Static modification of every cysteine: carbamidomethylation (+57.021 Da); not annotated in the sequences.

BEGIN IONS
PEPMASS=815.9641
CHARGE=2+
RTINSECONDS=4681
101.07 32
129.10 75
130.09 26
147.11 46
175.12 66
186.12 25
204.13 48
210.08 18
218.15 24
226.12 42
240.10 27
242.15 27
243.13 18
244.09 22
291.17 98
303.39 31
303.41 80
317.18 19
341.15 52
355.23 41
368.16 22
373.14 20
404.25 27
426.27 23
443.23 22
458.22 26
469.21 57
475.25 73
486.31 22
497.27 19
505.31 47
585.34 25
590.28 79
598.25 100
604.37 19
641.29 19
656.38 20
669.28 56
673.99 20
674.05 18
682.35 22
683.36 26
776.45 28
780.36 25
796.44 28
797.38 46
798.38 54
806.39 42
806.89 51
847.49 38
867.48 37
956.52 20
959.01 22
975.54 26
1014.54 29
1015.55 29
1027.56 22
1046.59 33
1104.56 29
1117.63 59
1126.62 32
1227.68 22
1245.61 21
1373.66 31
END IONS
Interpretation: KGTNIAAQATAVTISGK
Match confidence: 99%
Theoretical neutral mass: 1629.9050 Da; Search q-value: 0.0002; Source protein: Mitochondrial ribosomal protein S11 (mRpS11, Q9VEN6); Species: Drosophila melanogaster; Neutral mass: 1629.914 Da; Stretches of unproven order: K1-G2, T3-I5
Peak annotations:
291.17 y3
129.10 y1-H2O
1117.63 y12
204.13 y2
147.11 y1
847.49 y9
1046.59 y11
101.07 immonium Q
1126.62 b12
776.45 y8
404.25 y4
975.54 y10
130.09 y1-NH3
186.12 b2
585.34 b6
1227.68 b13
1027.56 b11
656.38 b7
956.52 b10
604.37 y6
497.27 b5-NH3

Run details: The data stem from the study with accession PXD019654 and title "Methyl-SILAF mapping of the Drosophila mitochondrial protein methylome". Source species: Drosophila melanogaster. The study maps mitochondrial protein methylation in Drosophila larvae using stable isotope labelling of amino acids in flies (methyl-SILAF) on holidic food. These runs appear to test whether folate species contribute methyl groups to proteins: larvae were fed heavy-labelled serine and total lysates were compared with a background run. Peptides were generated by digestion with trypsin. Peptides were fragmented with HCD.